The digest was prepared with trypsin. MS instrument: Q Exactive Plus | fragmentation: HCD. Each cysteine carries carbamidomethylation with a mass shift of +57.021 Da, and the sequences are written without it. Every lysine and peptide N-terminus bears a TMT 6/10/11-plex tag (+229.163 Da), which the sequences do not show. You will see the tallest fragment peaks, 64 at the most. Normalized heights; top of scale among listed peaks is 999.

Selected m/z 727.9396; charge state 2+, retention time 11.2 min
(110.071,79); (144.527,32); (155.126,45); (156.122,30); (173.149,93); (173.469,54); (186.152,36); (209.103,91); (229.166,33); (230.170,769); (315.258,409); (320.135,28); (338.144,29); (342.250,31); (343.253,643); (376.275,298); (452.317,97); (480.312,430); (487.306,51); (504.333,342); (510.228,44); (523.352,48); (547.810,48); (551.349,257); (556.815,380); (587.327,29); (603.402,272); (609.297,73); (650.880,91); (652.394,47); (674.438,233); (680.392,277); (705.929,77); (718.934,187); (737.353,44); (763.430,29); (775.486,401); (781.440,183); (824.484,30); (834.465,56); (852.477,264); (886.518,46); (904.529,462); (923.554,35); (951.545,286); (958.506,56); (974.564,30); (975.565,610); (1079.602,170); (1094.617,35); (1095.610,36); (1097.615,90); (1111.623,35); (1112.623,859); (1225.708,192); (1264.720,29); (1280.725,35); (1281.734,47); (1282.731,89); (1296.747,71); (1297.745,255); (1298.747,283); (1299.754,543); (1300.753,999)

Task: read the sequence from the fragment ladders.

The precursor ion at m/z 727.9396 carries charge 2+, so its neutral mass is 1453.865 Da.

y fragments, read from the C-terminus, starting with one water and one proton (19.018):
y1 376.275: +357.257 = K(+229.16)
y2 504.333: +128.058 = Q
y3 603.402: +99.069 = V
y4 674.438: +71.036 = A
y5 775.486: +101.048 = T
y6 904.529: +129.043 = E
y7 975.565: +71.036 = A
y8 1112.623: +137.058 = H
Gap from the last y ion to MH+: 342.25 = L/I with the terminal +229.16

Reading the b ions from the N-terminus, with a proton (1.007) as the start:
b1 343.253: +342.246 = L/I with the terminal +229.16
b2 480.312: +137.059 = H
b3 551.349: +71.037 = A
b4 680.392: +129.043 = E
b5 781.440: +101.048 = T
b6 852.477: +71.037 = A
b7 951.545: +99.068 = V
b8 1079.602: +128.057 = Q
Delta mass, final b ion to full peptide (MH+ minus water): 357.26 = K(+229.16)

The matched peptide is IHAETAVQK, calculated mass 1453.866 Da. The mass differences alone cannot distinguish L from I.

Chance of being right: 99%
Ion assignments:
  1112.623 y(8)
  230.170 intact tag
  343.253 b(1)
  975.565 y(7)
  904.529 y(6)
  480.312 b(2)
  315.258 a(1)
  775.486 y(5)
  556.815 y(8) 2+
  504.333 y(2)
  376.275 y(1)
  951.545 b(7)
  680.392 b(4)
  603.402 y(3)
  852.477 b(6)
  551.349 b(3)
  674.438 y(4)
  718.934 parent-H2O 2+
  781.440 b(5)
  1079.602 b(8)
  452.317 a(2)
  209.103 int HA
  110.071 immonium H
  834.465 b(6)-H2O
  487.306 y(2)-NH3
  523.352 a(3)
  547.810 y(8)-H2O 2+
  652.394 a(4)
  886.518 y(6)-H2O
  923.554 a(7)
  1094.617 y(8)-H2O
  824.484 a(6)
  338.144 int HAE
  763.430 b(5)-H2O
  320.135 int HAE-H2O